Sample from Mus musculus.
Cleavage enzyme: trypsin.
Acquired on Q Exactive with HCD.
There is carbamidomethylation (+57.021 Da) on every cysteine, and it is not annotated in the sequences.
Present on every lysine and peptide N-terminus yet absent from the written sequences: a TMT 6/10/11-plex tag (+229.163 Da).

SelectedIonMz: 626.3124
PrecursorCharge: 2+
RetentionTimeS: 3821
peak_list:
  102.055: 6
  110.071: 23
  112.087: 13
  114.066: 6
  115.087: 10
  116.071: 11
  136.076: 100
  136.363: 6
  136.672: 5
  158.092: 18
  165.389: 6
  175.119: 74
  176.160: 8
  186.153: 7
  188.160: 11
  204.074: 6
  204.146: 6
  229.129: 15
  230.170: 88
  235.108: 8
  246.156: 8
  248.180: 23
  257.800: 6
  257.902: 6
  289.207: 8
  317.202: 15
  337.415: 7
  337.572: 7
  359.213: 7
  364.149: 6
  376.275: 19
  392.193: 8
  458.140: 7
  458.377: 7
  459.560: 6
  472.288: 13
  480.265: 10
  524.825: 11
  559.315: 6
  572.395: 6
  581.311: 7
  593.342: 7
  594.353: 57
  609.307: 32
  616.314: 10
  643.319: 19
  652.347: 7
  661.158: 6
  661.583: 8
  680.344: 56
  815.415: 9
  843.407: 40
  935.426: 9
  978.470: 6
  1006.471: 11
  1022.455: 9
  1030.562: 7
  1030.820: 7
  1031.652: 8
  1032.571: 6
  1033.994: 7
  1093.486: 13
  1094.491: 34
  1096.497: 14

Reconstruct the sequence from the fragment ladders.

With a charge of 2+, the precursor at m/z 626.3124 amounts to 1250.610 Da as a neutral molecule.

y series, C-terminal end first, starting from the mass of water plus a proton (19.018):
y1 175.119: +156.101 = R
y2 246.156: +71.037 = A
y ion 643.319: +397.163 = a gap of unknown composition
y ion 935.426: +292.107 = a gap that could be E + Y
Remainder from the last y ion to MH+: 316.19 = S with the terminal +229.16

b fragments, read from the N-terminus, starting with one proton (1.007):
b1 317.202: +316.195 = S with the terminal +229.16
b2 480.265: +163.063 = Y
b3 609.307: +129.042 = E
b4 680.344: +71.037 = A
b5 843.407: +163.063 = Y
b6 1006.471: +163.064 = Y
From: last b ion; to: whole peptide (MH+ - H2O); difference: 227.14 = a gap that could be A + R, or L/I + N, or Q + V

SYEAYYAR matches; calculated mass 1250.613 Da.

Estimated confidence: very high
What each peak is:
immonium E	102.055
immonium R-NH3	112.087
immonium Y	136.076
y(1)-NH3	158.092
y(1)	175.119
y(2)-NH3	229.129
cleaved tag	230.170
int AY	235.108
y(2)	246.156
a(1)	289.207
b(1)	317.202
int YEA	364.149
y(3)-NH3	392.193
b(2)	480.265
a(3)	581.311
b(3)	609.307
y(5)	643.319
a(4)	652.347
b(4)	680.344
a(5)	815.415
b(5)	843.407
y(7)	935.426
a(6)	978.470
b(6)	1006.471